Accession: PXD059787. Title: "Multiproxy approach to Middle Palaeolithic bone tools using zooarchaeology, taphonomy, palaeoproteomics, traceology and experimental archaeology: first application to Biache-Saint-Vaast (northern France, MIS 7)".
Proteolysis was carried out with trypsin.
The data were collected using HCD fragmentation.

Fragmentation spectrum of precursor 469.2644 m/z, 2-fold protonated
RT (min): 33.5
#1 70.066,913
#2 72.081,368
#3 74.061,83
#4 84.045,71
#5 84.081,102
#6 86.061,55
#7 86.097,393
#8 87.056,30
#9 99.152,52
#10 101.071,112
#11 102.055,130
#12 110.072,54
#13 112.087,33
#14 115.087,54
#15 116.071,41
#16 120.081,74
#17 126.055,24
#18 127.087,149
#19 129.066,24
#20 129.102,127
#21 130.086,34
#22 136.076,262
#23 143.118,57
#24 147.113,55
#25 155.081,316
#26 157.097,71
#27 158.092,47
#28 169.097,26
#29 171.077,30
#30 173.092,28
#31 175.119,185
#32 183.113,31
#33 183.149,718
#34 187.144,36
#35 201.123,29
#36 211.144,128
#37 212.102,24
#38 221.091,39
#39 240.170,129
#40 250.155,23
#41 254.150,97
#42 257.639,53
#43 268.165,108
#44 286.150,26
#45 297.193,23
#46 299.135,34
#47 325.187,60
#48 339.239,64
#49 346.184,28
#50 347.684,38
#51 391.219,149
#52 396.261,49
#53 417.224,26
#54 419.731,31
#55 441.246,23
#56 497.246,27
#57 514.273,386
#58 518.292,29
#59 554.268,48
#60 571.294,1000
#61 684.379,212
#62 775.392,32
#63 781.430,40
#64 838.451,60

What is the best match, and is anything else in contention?
VGPIGPAGNR - confident

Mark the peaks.
y1: 175.119
y3: 346.184
y4: 417.224
y5: 514.273
y5^2: 257.639
y6: 571.294
y6^2: 286.150
y7: 684.379
y8: 781.430
y8^2: 391.219
y9: 838.451
y9^2: 419.731
b2: 157.097
b3: 254.150
y1-NH3: 158.092
y5-NH3: 497.246
y6-NH3: 554.268
a2: 129.102
internal AG-CO: 101.071
internal GP-CO: 127.087
internal AG: 129.066
internal GP: 155.081
internal PA: 169.097
internal PI-CO: 183.149
internal PI: 211.144
internal GPI: 268.165
internal GPIG: 325.187
Imm-P: 70.066
Imm-V: 72.081
Imm-L/I: 86.097
Imm-N: 87.056
Imm-R-NH3: 112.087

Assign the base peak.
The peak at m/z 571.294 belongs to y6, i.e. the last 6 residues (GPAGNR), charge 1+.